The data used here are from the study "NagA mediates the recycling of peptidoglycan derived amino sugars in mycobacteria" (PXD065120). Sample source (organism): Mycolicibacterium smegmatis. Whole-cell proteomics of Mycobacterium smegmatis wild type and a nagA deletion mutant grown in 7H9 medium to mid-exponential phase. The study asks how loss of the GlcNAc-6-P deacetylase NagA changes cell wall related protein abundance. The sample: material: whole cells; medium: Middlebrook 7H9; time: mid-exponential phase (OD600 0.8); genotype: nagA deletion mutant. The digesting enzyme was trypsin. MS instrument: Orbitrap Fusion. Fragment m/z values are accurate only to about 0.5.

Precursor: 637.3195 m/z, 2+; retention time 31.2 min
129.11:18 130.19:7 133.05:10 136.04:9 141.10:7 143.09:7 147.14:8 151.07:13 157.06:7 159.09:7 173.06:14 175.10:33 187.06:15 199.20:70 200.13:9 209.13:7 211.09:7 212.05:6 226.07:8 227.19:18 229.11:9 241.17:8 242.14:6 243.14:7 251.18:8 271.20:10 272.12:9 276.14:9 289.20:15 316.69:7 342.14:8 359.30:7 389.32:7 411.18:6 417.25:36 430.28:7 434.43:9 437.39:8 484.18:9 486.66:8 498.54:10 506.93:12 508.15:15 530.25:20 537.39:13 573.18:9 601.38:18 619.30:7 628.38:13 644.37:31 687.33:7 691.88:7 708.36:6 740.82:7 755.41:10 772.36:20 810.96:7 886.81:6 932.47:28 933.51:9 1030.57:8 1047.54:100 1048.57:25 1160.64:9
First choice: IIDC[Carbamidomethyl]QNLGANR (secure)
Chemical formula: C51H88N18O18S; Intensity explained: 54%; Backbone bonds with an ion: 9 of 10; Protein: ATP-dependent protease La (LON) domain subfamily protein (MSMEG_0839, A0QQQ5); Position in protein: 69-79; Taxon: Mycolicibacterium smegmatis; Observed mass: 1272.624 Da
Peak identities:
129.11 18 ?
130.19 7 ?
133.05 10 ?
136.04 9 ?
141.10 7 ?
143.09 7 ?
147.14 8 ?
151.07 13 ?
157.06 7 y_1-18
159.09 7 ?
173.06 14 ?
175.10 33 y_1
187.06 15 ?
199.20 70 a_2
200.13 9 ?
209.13 7 b_2-18
211.09 7 ?
212.05 6 ?
226.07 8 ?
227.19 18 b_2
229.11 9 ?
241.17 8 ?
242.14 6 ?
243.14 7 ?
251.18 8 ?
271.20 10 y_2-18
272.12 9 ?
276.14 9 ?
289.20 15 y_2
316.69 7 ?
342.14 8 ?
359.30 7 ?
389.32 7 ?
411.18 6 ?
417.25 36 y_4
430.28 7 ?
434.43 9 ?
437.39 8 ?
484.18 9 b_4-18
486.66 8 ?
498.54 10 ?
506.93 12 ?
508.15 15 ?
530.25 20 y_5
537.39 13 ?
573.18 9 ?
601.38 18 ?
619.30 7 ?
628.38 13 prec-18^2
644.37 31 y_6
687.33 7 ?
691.88 7 ?
708.36 6 ?
740.82 7 ?
755.41 10 y_7-17
772.36 20 y_7
810.96 7 ?
886.81 6 ?
932.47 28 y_8
933.51 9 y_8+i
1030.57 8 ?
1047.54 100 y_9
1048.57 25 y_9+i
1160.64 9 y_10